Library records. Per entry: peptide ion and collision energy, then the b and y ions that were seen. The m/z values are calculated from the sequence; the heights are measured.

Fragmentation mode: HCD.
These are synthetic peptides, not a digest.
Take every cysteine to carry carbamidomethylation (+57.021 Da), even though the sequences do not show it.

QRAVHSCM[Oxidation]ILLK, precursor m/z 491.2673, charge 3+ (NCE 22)
147.113, 518 y1+;
260.197, 191 y2+;
296.669, 535 b5++;
340.185, 207 b6++;
420.201, 127 b7++;
440.735, 296 y7++;
455.272, 148 b4+;
493.718, 213 b8++;
509.265, 125 y8++;
550.260, 621 b9++;
592.331, 161 b5+;
606.802, 1000 b10++;
633.400, 54 y5+;
663.344, 705 b11++;
793.431, 123 y6+;
880.463, 317 y7+

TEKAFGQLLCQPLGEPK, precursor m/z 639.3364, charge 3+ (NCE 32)
147.113, 44 y1+;
231.098, 68 b2+;
244.166, 402 y2+;
320.687, 92 y6++;
359.193, 61 b3+;
381.693, 114 b7++;
430.230, 218 y4+;
438.235, 94 b8++;
464.731, 50 y8++;
494.777, 15 b9++;
543.314, 83 y5+;
577.298, 85 b5+;
634.320, 23 b6+;
640.366, 1000 y6+;
762.378, 444 b7+;
768.425, 118 y7+;
843.456, 20 y15++;
875.462, 388 b8+;
928.456, 645 y8+;
988.546, 146 b9+;
1041.540, 188 y9+;
1148.577, 22 b10+;
1154.624, 22 y10+;
1276.635, 14 b11+

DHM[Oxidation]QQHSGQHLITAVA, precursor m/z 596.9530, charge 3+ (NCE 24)
189.123, 242 y2+;
253.093, 40 b2+;
260.160, 25 y3+;
361.208, 38 y4+;
397.156, 18 b6++;
440.672, 21 b7++;
601.741, 218 b10++;
658.283, 331 b11++;
714.826, 353 b12++;
765.349, 211 b13++;
768.883, 71 y14++;
800.868, 1000 b14++;
850.402, 258 b15++

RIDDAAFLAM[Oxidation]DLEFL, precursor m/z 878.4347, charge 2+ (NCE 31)
132.102, 163 y1+;
270.192, 27 b2+;
279.170, 845 y2+;
385.219, 104 b3+;
395.198, 65 b7++;
408.213, 40 y3+;
451.740, 244 b8++;
487.259, 280 b9++;
500.246, 248 b4+;
521.297, 12 y4+;
560.776, 125 b10++;
571.283, 135 b5+;
618.290, 320 b11++;
642.321, 518 b6+;
674.832, 37 b12++;
739.353, 32 b13++;
783.359, 13 y6+;
789.389, 822 b7+;
854.396, 12 y7+;
902.473, 1000 b8+;
967.480, 10 y8+;
973.510, 618 b9+;
1114.549, 13 y9+;
1120.546, 232 b10+;
1235.573, 566 b11+;
1256.623, 9 y11+;
1348.657, 156 b12+;
1477.699, 438 b13+

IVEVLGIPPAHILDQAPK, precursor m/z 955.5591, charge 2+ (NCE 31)
213.160, 162 b2+;
244.166, 95 y2+;
315.203, 22 y3+;
342.202, 321 b3+;
441.271, 144 b4+;
443.261, 39 y4+;
545.306, 38 y10++;
554.355, 29 b5+;
558.288, 21 y5+;
593.833, 231 y11++;
611.376, 252 b6+;
671.372, 49 y6+;
724.460, 28 b7+;
784.456, 24 y7+;
921.515, 30 y8+;
992.552, 40 y9+;
1089.605, 57 y10+;
1186.658, 1000 y11+;
1299.742, 31 y12+;
1356.763, 140 y13+;
1469.848, 67 y14+;
1568.916, 19 y15+

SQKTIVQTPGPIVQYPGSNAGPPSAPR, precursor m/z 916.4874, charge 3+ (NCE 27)
175.119, 18 y1+;
216.098, 45 b2+;
272.172, 64 y2+;
312.677, 47 y6++;
343.209, 22 y3+;
344.193, 22 b3+;
445.241, 36 b4+;
520.790, 17 b10++;
527.294, 25 y5+;
554.281, 595 y12++;
558.325, 55 b5+;
624.346, 116 y6+;
625.859, 62 b12++;
635.812, 192 y13++;
657.393, 96 b6+;
675.393, 76 b13++;
681.368, 176 y7+;
699.842, 21 y14++;
739.422, 81 b14++;
752.405, 78 y8+;
785.452, 104 b7+;
820.954, 87 b15++;
854.444, 28 y17++;
866.448, 58 y9+;
869.480, 38 b16++;
886.499, 151 b8+;
931.481, 214 y19++;
953.480, 50 y10+;
982.005, 60 y20++;
1010.501, 77 y11+;
1034.047, 20 b20++;
1040.573, 41 b10+;
1107.554, 1000 y12+;
1250.710, 41 b12+;
1270.617, 190 y13+;
1349.779, 54 b13+;
1398.676, 96 y14+;
1477.837, 47 b14+;
1497.745, 36 y15+;
1640.901, 55 b15+

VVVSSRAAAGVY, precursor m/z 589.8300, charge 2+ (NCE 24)
182.081, 943 y1+;
199.144, 1000 b2+;
281.150, 160 y2+;
298.213, 165 b3+;
338.171, 80 y3+;
350.211, 6 b7++;
385.245, 32 b4+;
385.730, 21 b8++;
409.208, 92 y4+;
421.248, 51 b9++;
449.759, 539 b10++;
472.277, 4 b5+;
480.245, 12 y5+;
490.762, 84 y10++;
499.293, 179 b11++;
540.296, 9 y11++;
551.282, 11 y6+;
628.378, 39 b6+;
699.415, 41 b7+;
707.383, 32 y7+;
770.452, 207 b8+;
794.416, 94 y8+;
841.489, 243 b9+;
881.448, 422 y9+;
898.510, 902 b10+;
980.516, 876 y10+;
997.579, 581 b11+;
1079.584, 40 y11+

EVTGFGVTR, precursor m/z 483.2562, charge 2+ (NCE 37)
175.119, 343 y1+;
229.118, 123 b2+;
276.167, 155 y2+;
290.166, 37 y5++;
330.166, 8 b3+;
375.235, 95 y3+;
432.257, 896 y4+;
579.325, 405 y5+;
636.346, 735 y6+;
737.394, 1000 y7+;
791.393, 7 b8+;
836.462, 19 y8+

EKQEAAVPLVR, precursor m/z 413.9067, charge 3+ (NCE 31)
175.119, 140 y1+;
242.666, 274 y4++;
258.145, 29 b2+;
274.187, 92 y2+;
293.645, 3 b5++;
386.203, 13 b3+;
387.271, 171 y3+;
427.224, 2 b8++;
484.324, 1000 y4+;
515.246, 12 b4+;
583.393, 38 y5+;
586.283, 26 b5+;
654.430, 31 y6+;
657.320, 80 b6+;
725.467, 3 y7+;
756.389, 3 b7+

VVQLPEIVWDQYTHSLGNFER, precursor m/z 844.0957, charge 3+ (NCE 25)
175.119, 14 y1+;
199.144, 100 b2+;
327.203, 403 b3+;
440.287, 109 b4+;
451.230, 7 y3+;
480.238, 5 y8++;
622.294, 12 y5+;
666.382, 4 b6+;
733.837, 11 y12++;
735.378, 29 y6+;
779.466, 7 b7+;
822.410, 25 y7+;
826.876, 65 y13++;
876.410, 71 y14++;
878.535, 6 b8+;
932.952, 40 y15++;
959.469, 21 y8+;
997.474, 23 y16++;
1046.000, 1000 y17++;
1060.517, 9 y9+;
1102.542, 199 y18++;
1166.572, 133 y19++;
1216.106, 6 y20++;
1223.580, 8 y10+;
1351.639, 13 y11+;
1466.666, 14 y12+;
1652.745, 14 y13+